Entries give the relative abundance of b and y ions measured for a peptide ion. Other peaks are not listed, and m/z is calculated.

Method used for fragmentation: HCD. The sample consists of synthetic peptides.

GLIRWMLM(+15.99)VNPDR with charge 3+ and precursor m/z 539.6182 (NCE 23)
171.113 9 = b2
175.119 8 = y1
194.103 5 = y3++
251.124 6 = y4++
284.197 3 = b3
300.659 8 = y5++
313.692 1 = b5++
374.176 23 = y6++
379.213 12 = b6++
387.199 100 = y3
430.718 20 = y7++
435.755 25 = b7++
440.298 7 = b4
496.239 2 = y8++
501.242 79 = y4
509.272 99 = b8++
558.806 20 = b9++
589.278 4 = y9++
600.310 87 = y5
615.828 19 = b10++
626.377 6 = b5
667.329 31 = y10++
723.871 84 = y11++
747.345 43 = y6
757.418 45 = b6
860.429 14 = y7
870.502 38 = b7
1017.537 31 = b8
1116.606 4 = b9
1230.649 2 = b10

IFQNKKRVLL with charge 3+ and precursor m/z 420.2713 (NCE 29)
132.102 2 = y1
245.186 1 = y2
261.160 2 = b2
378.776 1 = y6++
435.798 5 = y7++
458.280 1 = b7++
499.827 12 = y8++
507.814 10 = b8++
564.356 3 = b9++
573.361 100 = y9++
628.450 5 = y5
756.545 3 = y6
870.588 7 = y7

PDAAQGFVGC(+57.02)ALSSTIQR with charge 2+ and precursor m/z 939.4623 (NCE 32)
175.119 14 = y1
213.087 27 = b2
284.124 58 = b3
355.161 23 = b4
416.262 7 = y3
483.220 18 = b5
604.341 12 = y5
687.310 9 = b7
691.373 22 = y6
786.378 8 = b8
804.457 9 = y7
875.495 22 = y8
1035.525 12 = y9
1092.547 100 = y10
1191.615 49 = y11
1338.683 19 = y12
1395.705 62 = y13
1523.763 20 = y14
1594.801 8 = y15

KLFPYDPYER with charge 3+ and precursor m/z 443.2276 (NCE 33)
175.119 21 = y1
242.186 5 = b2
282.642 44 = y4++
304.162 15 = y2
325.189 1 = b5++
340.156 1 = y5++
389.255 27 = b3
467.225 42 = y3
470.214 1 = y7++
486.307 21 = b4
564.278 100 = y4
649.371 7 = b5
679.305 7 = y5
764.398 6 = b6
842.368 1 = y6
861.451 1 = b7

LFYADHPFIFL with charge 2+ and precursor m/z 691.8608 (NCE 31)
132.102 32 = y1
261.160 66 = b2
279.170 85 = y2
496.237 10 = b8++
636.376 23 = y5
747.346 58 = b6
844.399 63 = b7
959.499 16 = y8
991.467 100 = b8
1104.551 85 = b9
1122.562 66 = y9
1251.620 17 = b10

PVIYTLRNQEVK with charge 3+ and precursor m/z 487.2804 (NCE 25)
147.113 11 = y1
197.128 25 = b2
246.181 16 = y2
310.213 6 = b3
494.283 5 = y8++
543.309 2 = b9++
575.814 22 = y9++
607.830 13 = b10++
632.356 100 = y10++
657.364 2 = b11++
681.891 35 = y11++

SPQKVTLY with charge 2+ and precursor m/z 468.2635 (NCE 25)
182.081 100 = y1
185.092 15 = b2
221.126 3 = b4++
295.165 20 = y2
313.151 3 = b3
321.184 8 = b6++
376.221 5 = y6++
377.727 14 = b7++
396.213 3 = y3
424.747 92 = y7++
441.246 7 = b4
495.281 2 = y4
540.314 15 = b5
623.376 25 = y5
641.362 43 = b6
751.435 28 = y6
754.446 63 = b7
848.488 3 = y7